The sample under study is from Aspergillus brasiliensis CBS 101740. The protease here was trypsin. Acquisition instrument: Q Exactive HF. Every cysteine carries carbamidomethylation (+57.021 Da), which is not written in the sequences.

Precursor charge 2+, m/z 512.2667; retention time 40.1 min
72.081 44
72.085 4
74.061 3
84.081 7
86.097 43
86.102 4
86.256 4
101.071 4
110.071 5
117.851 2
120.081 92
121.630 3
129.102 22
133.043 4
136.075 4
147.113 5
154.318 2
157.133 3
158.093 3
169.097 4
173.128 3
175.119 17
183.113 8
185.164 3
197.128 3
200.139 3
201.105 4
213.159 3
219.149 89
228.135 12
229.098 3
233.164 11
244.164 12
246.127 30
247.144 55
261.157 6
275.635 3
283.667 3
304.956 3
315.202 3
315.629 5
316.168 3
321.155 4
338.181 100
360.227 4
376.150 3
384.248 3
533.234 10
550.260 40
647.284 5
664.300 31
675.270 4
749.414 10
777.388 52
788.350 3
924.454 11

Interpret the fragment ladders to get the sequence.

Precursor m/z 512.2667, charge 2+, neutral mass 1022.519 Da.

The y ions, taken from the C-terminus, build up from water plus a proton (19.018):
y1 175.119: +156.101 = R
y2 338.181: +163.062 = Y
y4 550.260: +212.079 = a gap, perhaps D + P
y5 664.300: +114.040 = N
y6 777.388: +113.088 = L/I
y7 924.454: +147.066 = F
The gap from the last y ion to the whole peptide (MH+) is 99.07, which corresponds to V

b series, N-terminal residue first, counted from a proton (1.007):
b2 247.144: +246.137 = a gap, perhaps F + V
b3 360.227: +113.083 = L/I

Putting the steps together: VFLN{212.079}YR. This is not a full sequence. L is written for L/I.

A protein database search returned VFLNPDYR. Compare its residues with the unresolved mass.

PD weighs 212.080, for the gap of 212.079.
The whole peptide comes to 1022.519 Da, against 1022.519 measured.

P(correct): 0.99
Peak labels: imm. V (72.08); imm. L/I (86.10); imm. F (120.08); imm. Y (136.08); y1-17 (158.09); y1 (175.12); int LN-28 (200.14); a2 (219.15); int LN (228.14); int FL-28 (233.16); b2 (247.14); int FL (261.16); y4^2 (275.64); y2-17 (321.16); y2 (338.18); b3 (360.23); int PDY (376.15); y4-17 (533.23); y4 (550.26); y5 (664.30); y6 (777.39); y7 (924.45)